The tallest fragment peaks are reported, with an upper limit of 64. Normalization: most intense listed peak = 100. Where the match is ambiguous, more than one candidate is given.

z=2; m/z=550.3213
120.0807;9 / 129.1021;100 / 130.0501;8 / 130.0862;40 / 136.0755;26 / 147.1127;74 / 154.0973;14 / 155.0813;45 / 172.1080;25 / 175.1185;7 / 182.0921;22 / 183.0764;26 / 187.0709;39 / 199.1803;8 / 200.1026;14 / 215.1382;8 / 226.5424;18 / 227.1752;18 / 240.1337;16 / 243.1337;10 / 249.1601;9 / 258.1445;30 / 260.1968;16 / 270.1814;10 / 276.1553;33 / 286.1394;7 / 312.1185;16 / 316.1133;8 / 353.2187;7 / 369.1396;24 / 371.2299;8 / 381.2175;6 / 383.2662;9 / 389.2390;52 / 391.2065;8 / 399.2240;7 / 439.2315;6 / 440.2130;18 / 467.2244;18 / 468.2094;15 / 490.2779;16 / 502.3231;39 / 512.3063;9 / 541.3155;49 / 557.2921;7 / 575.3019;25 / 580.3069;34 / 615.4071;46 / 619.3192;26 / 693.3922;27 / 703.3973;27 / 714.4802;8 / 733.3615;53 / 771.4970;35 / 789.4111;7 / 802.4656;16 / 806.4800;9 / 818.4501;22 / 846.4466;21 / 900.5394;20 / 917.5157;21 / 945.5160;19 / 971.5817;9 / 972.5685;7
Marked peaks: y1-18 129.1021, y1-17 130.0862, y1 147.1127, a2 172.1080, b2-18 182.0921, b2-17 183.0764, internal-EG 187.0709, internal-II-28 199.1803, b2 200.1026, internal-LE-28 215.1382, internal-II 227.1752, internal-LE 243.1337, y2-18 258.1445, internal-GVI 270.1814, y2 276.1553, internal-EGV 286.1394, b3-17 312.1185, b4-17 369.1396, y3-18 371.2299, internal-GVII 383.2662, y3 389.2390, internal-EGVI 399.2240, b5-18 467.2244, b5-17 468.2094, y4 502.3231, prec-18^2 541.3155, b6-18 580.3069, y5 615.4071, b7-18 693.3922, y6 714.4802, y7 771.4970, b8-18 806.4800, y8 900.5394, y9 971.5817
Sequence: QAEGVIILEK (confidence 99%)
Mods: none; Formula: C49H86N12O16; Share of listed intensity explained: 64%; Bonds covered: 9 of 9; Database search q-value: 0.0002; Species: Fervidobacterium pennivorans; Measured neutral mass: 1098.628 Da; Order not shown by the fragments: none
Probable co-eluting peptide: RSFVENIVKGEELK, 3+, precursor 549.97. Ions: y2 260.1968, b3 391.2065, b4 490.2779, y5 575.3019, b5 619.3192, y6 703.3973, b6 733.3615, y7 802.4656, b7 846.4466, b8 945.5160

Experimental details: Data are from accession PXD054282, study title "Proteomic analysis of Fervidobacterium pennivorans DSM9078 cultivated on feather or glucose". Sample: Fervidobacterium pennivorans DSM 9078. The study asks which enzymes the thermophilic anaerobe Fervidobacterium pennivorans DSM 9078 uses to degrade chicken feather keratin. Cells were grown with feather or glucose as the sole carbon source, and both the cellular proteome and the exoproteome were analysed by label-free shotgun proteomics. Experimental condition: strain: DSM 9078; genome: CP003260. Digestion was done with trypsin. For these measurements the instrument was Orbitrap Exploris 480.